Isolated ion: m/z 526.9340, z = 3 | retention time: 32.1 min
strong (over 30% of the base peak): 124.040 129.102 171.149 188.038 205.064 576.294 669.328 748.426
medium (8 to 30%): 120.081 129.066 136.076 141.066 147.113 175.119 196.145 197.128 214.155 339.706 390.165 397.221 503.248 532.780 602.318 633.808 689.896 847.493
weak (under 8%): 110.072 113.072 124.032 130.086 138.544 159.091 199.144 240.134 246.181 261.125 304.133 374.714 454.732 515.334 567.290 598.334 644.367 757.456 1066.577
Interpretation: QIADSGVDDSIFRR
Estimated confidence: 99%
Competing matches: none close
PTMs: none
Explained intensity: 27%
Bonds covered: 8 of 13
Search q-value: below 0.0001
Protein's organism: Caulobacter vibrioides
Residues whose order the peaks leave open: Q1-I2, G6-V7, S10-R13
Identified fragments: 120.081 immonium F, 175.119 y1, 214.155 a2, 339.706 y5++, 397.221 y6++, 454.732 y7++, 532.780 y9++, 567.290 y10-H2O++, 576.294 y10++, 633.808 y11++, 669.328 y12++

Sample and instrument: The sample was taken from Caulobacter vibrioides. The proteins were cleaved with trypsin. Mass spectrometer: Q Exactive Plus. Fragmentation method: HCD.